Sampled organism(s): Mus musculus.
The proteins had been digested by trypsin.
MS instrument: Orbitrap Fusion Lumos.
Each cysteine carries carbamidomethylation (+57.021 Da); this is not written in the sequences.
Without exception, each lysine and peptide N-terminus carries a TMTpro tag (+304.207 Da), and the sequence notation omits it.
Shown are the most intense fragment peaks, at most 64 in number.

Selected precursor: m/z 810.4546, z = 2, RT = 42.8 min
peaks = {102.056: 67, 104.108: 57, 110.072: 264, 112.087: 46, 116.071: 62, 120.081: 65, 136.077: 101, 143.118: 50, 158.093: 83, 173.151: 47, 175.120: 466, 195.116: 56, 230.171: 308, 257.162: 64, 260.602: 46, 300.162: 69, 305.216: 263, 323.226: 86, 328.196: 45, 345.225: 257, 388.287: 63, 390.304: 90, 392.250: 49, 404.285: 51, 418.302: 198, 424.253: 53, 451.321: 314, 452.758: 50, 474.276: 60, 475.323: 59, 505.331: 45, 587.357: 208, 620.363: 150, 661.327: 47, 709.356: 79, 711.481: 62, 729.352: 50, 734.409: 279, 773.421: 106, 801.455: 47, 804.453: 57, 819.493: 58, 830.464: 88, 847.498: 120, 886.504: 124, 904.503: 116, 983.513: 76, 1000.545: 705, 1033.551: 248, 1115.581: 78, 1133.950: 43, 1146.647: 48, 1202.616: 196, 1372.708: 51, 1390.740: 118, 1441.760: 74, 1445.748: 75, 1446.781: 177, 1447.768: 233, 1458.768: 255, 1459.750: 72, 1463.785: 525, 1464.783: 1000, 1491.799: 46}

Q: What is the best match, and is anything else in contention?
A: LSDNIGELEAVR
Probability correct: 0.99
Other candidates: -

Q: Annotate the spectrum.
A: 102.056: E immonium, 112.087: R-NH3 immonium, 158.093: y1-NH3, 175.120: y1, 257.162: y2-NH3, 305.216: whole tag, 328.196: y3-NH3, 345.225: y3, 390.304: a1, 418.302: b1, 474.276: y4, 505.331: b2, 587.357: y5, 620.363: b3, 734.409: b4, 773.421: y7, 801.455: prec-H2O^2+, 819.493: a5, 830.464: b5-NH3, 847.498: b5, 886.504: y8, 904.503: b6, 983.513: y9-NH3, 1000.545: y9, 1033.551: b7, 1115.581: y10, 1146.647: b8, 1202.616: y11

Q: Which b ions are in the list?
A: b1, b2, b3, b4, b5, b6, b7 and b8.

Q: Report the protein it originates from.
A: Sorting nexin-13 (Snx13, Q6PHS6), residues 296 to 307.

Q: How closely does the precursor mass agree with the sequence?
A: Theoretical m/z = 810.4498, thus error = +5.9 ppm.